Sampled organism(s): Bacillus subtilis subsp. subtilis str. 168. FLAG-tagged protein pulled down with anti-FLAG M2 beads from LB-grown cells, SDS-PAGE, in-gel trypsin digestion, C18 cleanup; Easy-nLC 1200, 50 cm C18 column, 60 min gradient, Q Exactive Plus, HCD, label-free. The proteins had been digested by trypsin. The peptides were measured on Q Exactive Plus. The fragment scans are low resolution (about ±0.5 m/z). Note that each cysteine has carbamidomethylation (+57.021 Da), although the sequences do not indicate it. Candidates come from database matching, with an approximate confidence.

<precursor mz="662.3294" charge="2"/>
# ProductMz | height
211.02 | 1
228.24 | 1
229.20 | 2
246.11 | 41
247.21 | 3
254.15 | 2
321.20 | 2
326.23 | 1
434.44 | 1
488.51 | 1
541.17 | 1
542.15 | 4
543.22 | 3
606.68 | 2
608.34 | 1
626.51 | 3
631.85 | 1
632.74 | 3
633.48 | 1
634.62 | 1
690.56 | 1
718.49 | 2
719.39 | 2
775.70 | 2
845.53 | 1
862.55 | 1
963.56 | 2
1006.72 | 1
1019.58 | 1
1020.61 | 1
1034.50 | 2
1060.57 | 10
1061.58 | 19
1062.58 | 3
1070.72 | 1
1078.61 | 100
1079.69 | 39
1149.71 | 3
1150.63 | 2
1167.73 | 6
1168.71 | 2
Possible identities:
1. RPGMYIGSTDAR - almost certain, 99%
Modifications: none; Molecular formula: C55H90N18O18S; Mass error: +3.1 ppm; Share of listed intensity explained: 82%; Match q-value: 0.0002; Protein: DNA topoisomerase 4 subunit B (parE, Q59192); Order not fixed by the main ion series: P2-I6, S8-T9, A11-R12
Fragment matches: 229.20 [y2-17] | 246.11 [y2] | 718.49 [b6] | 775.70 [b7] | 963.56 [b9] | 1060.57 [b10-18] | 1061.58 [b10-17] | 1062.58 [b10-17+i] | 1078.61 [b10] | 1079.69 [b10+i] | 1167.73 [y11] | 1168.71 [y11+i]